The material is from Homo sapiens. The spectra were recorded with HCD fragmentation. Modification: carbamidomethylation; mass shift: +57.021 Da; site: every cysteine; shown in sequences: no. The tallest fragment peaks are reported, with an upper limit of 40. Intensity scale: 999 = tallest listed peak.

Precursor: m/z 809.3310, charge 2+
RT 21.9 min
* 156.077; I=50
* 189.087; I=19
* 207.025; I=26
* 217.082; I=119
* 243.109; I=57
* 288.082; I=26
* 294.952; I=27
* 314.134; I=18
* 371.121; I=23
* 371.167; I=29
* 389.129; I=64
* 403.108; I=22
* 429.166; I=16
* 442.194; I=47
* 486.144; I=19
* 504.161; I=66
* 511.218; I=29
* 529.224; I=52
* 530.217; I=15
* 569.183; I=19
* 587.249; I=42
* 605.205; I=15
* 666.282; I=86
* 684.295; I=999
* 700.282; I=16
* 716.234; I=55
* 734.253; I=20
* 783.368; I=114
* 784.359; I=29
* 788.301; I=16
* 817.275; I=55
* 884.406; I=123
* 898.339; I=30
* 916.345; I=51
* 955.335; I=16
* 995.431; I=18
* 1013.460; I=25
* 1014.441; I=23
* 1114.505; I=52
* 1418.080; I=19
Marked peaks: 156.077 [y1] | 243.109 [y2] | 371.167 [y3] | 587.249 [y5] | 684.295 [y6] | 783.368 [y7] | 884.406 [y8] | 1013.460 [y9] | 1114.505 [y10] | 217.082 [b2] | 389.129 [b4] | 504.161 [b5] | 605.205 [b6] | 734.253 [b7] | 666.282 [y6-18] | 995.431 [y9-18] | 371.121 [b4-18] | 486.144 [b5-18] | 716.234 [b7-18] | 817.275 [b8-18] | 916.345 [b9-18] | 189.087 [a2] | 288.082 [int. DGD] | 314.134 [int. PSE] | 403.108 [int. DGDD] | 442.194 [int. PSEQ] | 529.224 [int. PSEQS]
Possible identities:
  TDGDDTETVPSEQSH (near certain, 99%)
PTMs: none
Formula: C63H96N18O32
Monoisotopic mass: 1616.6438 Da
Precursor mass error: +2.3 ppm
Cleavages seen: 11 of 14
From protein: Ribosome quality control complex subunit TCF25 (TCF25, Q9BQ70)
Position in protein: 106-120
Protein's organism: Homo sapiens
Order not shown by the fragments: T1-D2, G3-D4, S11-E12